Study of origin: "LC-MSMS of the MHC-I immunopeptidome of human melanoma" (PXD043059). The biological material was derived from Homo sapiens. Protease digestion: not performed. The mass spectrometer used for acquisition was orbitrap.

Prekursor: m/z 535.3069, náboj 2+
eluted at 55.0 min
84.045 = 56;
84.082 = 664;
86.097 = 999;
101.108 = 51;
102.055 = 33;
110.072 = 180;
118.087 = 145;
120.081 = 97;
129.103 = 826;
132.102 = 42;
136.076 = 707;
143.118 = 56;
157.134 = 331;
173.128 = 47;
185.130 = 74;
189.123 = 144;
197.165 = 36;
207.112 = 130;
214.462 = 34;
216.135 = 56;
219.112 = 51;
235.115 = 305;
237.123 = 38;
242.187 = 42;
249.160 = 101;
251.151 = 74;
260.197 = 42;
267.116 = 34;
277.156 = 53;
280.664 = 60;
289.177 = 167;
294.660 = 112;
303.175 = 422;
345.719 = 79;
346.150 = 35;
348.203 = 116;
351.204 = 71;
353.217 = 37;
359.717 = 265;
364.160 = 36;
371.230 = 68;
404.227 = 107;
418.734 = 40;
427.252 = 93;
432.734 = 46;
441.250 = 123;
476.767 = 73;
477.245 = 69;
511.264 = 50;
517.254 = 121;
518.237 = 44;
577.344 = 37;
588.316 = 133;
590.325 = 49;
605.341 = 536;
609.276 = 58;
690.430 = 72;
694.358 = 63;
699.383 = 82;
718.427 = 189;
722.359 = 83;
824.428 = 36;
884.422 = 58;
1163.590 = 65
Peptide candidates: {"KLEPHIYAV": 0.99}
PTMs: none
Theoretical neutral mass: 1068.5968 Da
Precursor error: +2.3 ppm
Share of listed intensity explained: 63%
Bonds covered: 6 of 8
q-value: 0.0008
Protein match: Unconventional myosin-IXa (MYO9A, B2RTY4)
Location: 210-218
Protein's organism: Homo sapiens
Fragment ions: 118.09 y1; 189.12 y2; 699.38 y6; 242.19 b2; 371.23 b3; 605.34 b5; 303.18 b5(2+); 718.43 b6; 359.72 b6(2+); 441.25 b7(2+); 476.77 b8(2+); 353.22 b3-H2O; 588.32 b5-NH3; 294.66 b5-NH3(2+); 351.20 b6-NH3(2+); 432.73 b7-NH3(2+); 101.11 a1; 577.34 a5; 690.43 a6; 249.16 int(IY-CO); 251.15 int(HI); 277.16 int(IY); 348.20 int(PHI); 477.25 int(LEPH); 511.26 int(PHIY); 84.05 immonium E-H2O; 84.08 immonium K-NH3; 86.10 immonium L/I; 102.06 immonium E; 110.07 immonium H; 136.08 immonium Y